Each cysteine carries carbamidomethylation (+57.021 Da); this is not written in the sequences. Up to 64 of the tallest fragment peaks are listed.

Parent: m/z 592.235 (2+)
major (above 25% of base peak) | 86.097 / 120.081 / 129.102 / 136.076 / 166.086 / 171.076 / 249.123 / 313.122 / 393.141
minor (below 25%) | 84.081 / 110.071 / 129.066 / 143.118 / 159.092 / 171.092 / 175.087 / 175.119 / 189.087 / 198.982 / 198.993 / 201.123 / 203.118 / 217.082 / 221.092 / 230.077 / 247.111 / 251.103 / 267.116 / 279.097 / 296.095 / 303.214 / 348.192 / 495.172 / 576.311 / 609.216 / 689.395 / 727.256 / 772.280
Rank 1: TDYDNYVM(ox)F (confident)
Mods: oxidation on M8
Monoisotopic mass: 1182.4539 Da
Bond coverage: 6 of 8
Observed mass: 1182.455 Da
Termini: one end was not made by the enzyme
Order not fixed by the main ion series: T1-D2, Y3-D4
Matched peaks:
imm. F	120.081
imm. Y	136.076
y1	166.086
a2	189.087
b2	217.082
int(DN)	230.077
int(VM(ox))	247.111
y2-CH4SO	249.123
int(DY-CO)	251.103
int(DY)	279.097
y2	313.122
y3-CH4SO	348.192
int(YDN)	393.141
b4	495.172
b5	609.216
b6	772.280

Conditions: Taxon: Rattus norvegicus. Conditions of this sample: method: nanoLC-MS/MS, data-dependent acquisition, label-free. The digesting enzyme was trypsin.